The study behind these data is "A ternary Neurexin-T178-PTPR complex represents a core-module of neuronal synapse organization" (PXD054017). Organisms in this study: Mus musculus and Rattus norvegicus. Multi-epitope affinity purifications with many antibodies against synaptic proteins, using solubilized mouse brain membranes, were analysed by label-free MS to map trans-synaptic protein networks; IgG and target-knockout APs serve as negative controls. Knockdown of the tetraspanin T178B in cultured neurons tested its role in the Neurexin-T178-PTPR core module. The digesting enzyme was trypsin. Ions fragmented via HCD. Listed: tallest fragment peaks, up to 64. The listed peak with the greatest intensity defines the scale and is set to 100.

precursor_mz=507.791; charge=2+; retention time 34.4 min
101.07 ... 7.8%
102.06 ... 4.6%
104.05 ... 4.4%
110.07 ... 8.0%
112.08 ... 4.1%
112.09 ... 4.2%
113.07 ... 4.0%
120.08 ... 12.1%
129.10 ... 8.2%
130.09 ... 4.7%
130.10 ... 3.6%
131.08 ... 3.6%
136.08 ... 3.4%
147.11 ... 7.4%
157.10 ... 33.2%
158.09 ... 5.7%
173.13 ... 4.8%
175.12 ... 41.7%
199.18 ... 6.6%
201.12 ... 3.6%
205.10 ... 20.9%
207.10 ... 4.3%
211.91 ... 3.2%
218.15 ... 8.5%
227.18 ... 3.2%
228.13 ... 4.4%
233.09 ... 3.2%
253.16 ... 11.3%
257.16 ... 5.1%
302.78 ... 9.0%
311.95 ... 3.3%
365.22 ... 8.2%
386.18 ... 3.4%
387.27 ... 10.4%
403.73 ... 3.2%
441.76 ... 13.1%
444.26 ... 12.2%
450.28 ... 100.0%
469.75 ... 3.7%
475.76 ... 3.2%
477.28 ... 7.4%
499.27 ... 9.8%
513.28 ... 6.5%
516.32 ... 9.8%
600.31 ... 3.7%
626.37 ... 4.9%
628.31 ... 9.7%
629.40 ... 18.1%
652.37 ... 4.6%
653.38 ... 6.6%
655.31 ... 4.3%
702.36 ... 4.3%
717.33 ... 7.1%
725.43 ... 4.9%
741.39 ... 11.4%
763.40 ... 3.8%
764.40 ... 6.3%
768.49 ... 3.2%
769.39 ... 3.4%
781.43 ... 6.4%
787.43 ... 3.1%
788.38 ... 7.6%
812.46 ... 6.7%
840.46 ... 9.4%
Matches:
* DNRIELVR (confidence 99%)
Matched intensity: 47%; Cleavages seen: 6 of 7; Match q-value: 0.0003; Measured neutral mass: 1013.567 Da; Order not fixed by the main ion series: N2-R3
Peak assignments:
mz,ion
450.28,y7++
175.12,y1
629.40,y5
441.76,y7-NH3++
741.39,b6
387.27,y3
499.27,parent-NH3++
516.32,y4
628.31,b5
840.46,b7
513.28,NRIE internal
158.09,y1-NH3
257.16,y2-NH3
102.06,imm(E)
112.09,imm(R-NH3)
600.31,a5
386.18,b3
768.49,y6-NH3